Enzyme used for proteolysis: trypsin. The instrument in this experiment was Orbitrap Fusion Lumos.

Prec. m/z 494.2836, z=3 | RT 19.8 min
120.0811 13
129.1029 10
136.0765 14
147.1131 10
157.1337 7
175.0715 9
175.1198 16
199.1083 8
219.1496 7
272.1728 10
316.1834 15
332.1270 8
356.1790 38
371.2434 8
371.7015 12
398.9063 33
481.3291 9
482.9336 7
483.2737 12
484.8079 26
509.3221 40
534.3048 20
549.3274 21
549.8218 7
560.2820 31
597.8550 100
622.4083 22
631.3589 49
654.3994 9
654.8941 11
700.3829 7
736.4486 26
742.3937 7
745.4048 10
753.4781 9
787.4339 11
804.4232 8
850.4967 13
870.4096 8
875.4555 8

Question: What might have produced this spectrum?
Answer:
* RPAIAINNPYVPR: 0.99

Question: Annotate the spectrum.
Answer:
immonium Y 136.0765
y1 175.1198
y2 272.1728
y5++ 316.1834
y3 371.2434
a5 481.3291
b5 509.3221
y4 534.3048
b6 622.4083
y5 631.3589
b7 736.4486
y6 745.4048
b8 850.4967

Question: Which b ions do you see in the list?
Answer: b5, b6, b7 and b8.

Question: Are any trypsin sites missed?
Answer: No missed cleavages.

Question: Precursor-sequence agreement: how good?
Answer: Referenced to the computed m/z of 494.2843, the error is -1.4 ppm.

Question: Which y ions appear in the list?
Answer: y1, y2, y3, y4, y5 and y6.